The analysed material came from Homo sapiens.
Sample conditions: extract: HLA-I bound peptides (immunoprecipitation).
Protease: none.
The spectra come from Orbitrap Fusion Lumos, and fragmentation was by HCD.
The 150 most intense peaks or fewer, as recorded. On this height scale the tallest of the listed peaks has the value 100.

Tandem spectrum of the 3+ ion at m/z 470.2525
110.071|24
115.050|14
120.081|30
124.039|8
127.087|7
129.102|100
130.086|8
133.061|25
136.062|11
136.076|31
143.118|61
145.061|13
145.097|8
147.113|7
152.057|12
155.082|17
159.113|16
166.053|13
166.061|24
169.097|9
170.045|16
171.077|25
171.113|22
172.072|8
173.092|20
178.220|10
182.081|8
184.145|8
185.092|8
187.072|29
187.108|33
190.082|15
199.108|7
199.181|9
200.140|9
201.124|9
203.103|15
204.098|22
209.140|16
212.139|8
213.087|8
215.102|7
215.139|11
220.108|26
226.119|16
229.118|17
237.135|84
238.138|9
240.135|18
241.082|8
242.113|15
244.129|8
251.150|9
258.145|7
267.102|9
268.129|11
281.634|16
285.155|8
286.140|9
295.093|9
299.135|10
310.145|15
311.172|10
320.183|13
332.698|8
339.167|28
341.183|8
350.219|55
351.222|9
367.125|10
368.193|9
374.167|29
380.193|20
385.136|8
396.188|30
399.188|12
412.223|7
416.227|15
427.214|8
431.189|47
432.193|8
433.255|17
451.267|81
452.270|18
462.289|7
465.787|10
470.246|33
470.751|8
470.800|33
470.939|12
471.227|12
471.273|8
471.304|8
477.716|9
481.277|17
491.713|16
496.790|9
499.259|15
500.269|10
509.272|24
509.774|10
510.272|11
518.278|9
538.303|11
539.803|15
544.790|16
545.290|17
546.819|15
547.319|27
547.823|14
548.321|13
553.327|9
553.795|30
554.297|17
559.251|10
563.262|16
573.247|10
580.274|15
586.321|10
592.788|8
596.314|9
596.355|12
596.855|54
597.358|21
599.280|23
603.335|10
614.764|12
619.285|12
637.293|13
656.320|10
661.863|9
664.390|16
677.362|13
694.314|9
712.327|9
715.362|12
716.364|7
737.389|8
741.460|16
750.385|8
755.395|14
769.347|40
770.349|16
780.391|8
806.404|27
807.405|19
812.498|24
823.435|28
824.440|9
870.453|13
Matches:
1. VHLTPEEKTAVNA (confidence 99%)
Modified residues: none
Theoretical neutral mass: 1407.7358 Da
Mass error: -0.1 ppm
Matched intensity: 24%
Cleavages seen: 8 of 12
Source protein: Hemoglobin subunit delta (HBD, P02042)
Protein's organism: Homo sapiens
Measured neutral mass: 1407.736 Da
Fragment assignments:
imm(H) 110.071
y2-NH3 187.072
y2 204.098
a2 209.140
b2 237.135
b2 M+1 238.138
y3-H2O 285.155
y3-NH3 286.140
b3 350.219
b3 M+1 351.222
b4-H2O 433.255
b4 451.267
b4 M+1 452.270
b9-H2O++ 509.272
b9-H2O++ M+1 509.774
b9-H2O++ M+2 510.272
b9++ 518.278
b10-H2O++ 544.790
b10-H2O++ M+1 545.290
b10++ 553.795
b10++ M+1 554.297
y6-NH3 586.321
int(PEEKTA) 656.320
b6 677.362
y7-NH3 715.362
y7-NH3 M+1 716.364
b7 806.404
b7 M+1 807.405